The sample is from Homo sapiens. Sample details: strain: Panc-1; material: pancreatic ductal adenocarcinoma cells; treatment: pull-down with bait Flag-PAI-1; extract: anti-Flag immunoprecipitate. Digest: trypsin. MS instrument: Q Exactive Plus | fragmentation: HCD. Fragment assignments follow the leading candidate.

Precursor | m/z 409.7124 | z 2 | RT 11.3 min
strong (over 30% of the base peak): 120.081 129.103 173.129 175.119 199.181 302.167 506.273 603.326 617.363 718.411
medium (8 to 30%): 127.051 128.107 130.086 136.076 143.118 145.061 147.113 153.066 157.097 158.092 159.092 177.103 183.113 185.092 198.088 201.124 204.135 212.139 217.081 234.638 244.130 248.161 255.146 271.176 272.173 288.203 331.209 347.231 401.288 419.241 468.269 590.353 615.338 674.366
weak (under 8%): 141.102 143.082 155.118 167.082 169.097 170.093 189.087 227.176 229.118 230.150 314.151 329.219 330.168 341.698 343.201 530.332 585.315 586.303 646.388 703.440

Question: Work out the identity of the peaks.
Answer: b2-H2O at 127.051, y1-H2O at 129.103, y1-NH3 at 130.086, b2 at 145.061, y1 at 147.113, b3-H2O at 198.088, y2 at 204.135, y5(2+) at 302.167, y5-H2O at 585.315, y5-NH3 at 586.303, y5 at 603.326, y6 at 674.366

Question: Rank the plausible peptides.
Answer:
1) GSAQRDGK: 0.90

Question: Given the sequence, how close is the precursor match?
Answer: m/z (calc) = 409.7094; error = +7.3 ppm.

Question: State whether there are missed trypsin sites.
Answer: 1 found, after R5.

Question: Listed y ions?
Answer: y1, y2, y5 and y6.